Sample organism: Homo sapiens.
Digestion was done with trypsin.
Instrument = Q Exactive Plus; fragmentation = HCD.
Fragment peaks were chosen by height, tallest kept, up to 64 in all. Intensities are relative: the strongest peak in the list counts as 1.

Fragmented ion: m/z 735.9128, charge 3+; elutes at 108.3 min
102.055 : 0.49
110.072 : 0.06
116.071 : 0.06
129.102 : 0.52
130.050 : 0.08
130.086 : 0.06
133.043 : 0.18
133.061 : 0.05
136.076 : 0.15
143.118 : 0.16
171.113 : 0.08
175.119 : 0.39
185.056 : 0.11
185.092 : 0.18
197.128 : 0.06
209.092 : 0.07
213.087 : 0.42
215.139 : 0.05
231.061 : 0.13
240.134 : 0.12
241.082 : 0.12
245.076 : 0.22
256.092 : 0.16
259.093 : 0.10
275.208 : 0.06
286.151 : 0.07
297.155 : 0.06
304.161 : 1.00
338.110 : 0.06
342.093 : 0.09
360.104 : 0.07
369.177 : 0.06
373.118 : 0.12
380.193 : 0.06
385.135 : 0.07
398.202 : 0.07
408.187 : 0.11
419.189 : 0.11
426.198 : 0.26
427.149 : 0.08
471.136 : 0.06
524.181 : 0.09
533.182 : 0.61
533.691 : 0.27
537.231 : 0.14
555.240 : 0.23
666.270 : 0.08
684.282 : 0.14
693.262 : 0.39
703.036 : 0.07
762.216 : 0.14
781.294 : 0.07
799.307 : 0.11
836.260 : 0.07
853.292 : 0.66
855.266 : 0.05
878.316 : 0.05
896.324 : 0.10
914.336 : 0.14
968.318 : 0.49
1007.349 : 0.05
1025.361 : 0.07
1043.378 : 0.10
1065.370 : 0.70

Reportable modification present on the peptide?
Yes, as follows: phosphorylation on S3, carbamidomethylation on C13 and carbamidomethylation on C14.

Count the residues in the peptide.
It contains 18 residues.

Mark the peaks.
175.119 → y1 +R
304.161 → y2 +E
419.189 → y3 +D
693.262 → y5 +C[Carbamidomethyl]N
853.292 → y6 +C[Carbamidomethyl]
427.149 → y6++
968.318 → y7 +D
1065.370 → y8 +P
171.113 → b2 +GL
338.110 → b3 +S[Phospho]
286.151 → y2-H2O
836.260 → y6-NH3
240.134 → b3-H3PO4
297.155 → b4-H3PO4
426.198 → b5-H3PO4
555.240 → b6-H3PO4
684.282 → b7-H3PO4
799.307 → b8-H3PO4
914.336 → b9-H3PO4
1043.378 → b10-H3PO4
143.118 → a2
185.092 → PD-CO internal
213.087 → PD internal
231.061 → DD internal
241.082 → EE-H2O internal
245.076 → ED internal
259.093 → EE internal
342.093 → EDD-H2O internal
360.104 → EDD internal
373.118 → PDC[Carbamidomethyl] internal
762.216 → PDC[Carbamidomethyl]C[Carbamidomethyl]ND internal
102.055 → immonium E
133.043 → immonium C(cam)

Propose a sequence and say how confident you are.
GLS[Phospho]GEEEDDEPDC[Carbamidomethyl]C[Carbamidomethyl]NDER - very high, 99%